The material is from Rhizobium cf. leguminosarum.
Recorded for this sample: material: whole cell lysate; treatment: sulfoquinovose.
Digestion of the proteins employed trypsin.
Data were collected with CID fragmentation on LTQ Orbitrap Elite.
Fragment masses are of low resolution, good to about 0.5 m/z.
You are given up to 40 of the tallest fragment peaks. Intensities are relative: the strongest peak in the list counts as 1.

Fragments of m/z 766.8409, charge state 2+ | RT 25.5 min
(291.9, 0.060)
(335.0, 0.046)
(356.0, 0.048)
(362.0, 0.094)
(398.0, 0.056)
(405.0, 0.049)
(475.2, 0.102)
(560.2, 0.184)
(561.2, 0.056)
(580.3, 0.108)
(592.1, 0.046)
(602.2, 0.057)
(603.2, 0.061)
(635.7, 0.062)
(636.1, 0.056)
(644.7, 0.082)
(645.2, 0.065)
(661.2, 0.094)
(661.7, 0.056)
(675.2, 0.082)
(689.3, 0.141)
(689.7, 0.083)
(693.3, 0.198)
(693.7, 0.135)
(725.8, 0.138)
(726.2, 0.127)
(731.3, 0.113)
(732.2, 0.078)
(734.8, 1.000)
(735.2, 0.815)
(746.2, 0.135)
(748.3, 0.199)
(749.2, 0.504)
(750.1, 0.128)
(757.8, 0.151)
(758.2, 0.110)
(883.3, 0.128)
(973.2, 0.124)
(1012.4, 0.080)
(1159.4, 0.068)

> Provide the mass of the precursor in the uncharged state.
By the relation M = (m/z − 1.00728) × 2, M is 1531.667 Da.

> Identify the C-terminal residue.
It is arginine (R).

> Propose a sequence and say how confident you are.
FPEM[Oxidation]EHADANSIR (0.99)

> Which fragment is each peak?
y5+ at 560.2; y6+ at 675.2; y7+ at 746.2; y8+ at 883.3; y9+ at 1012.4; y10+ at 1159.4; y10++ at 580.3; y11++ at 644.7; y12++ at 693.3; b8+ at 973.2; y11-H2O++ at 635.7; b3-H2O+ at 356.0; precursor-H2O++ at 757.8; y5+ isotope at 561.2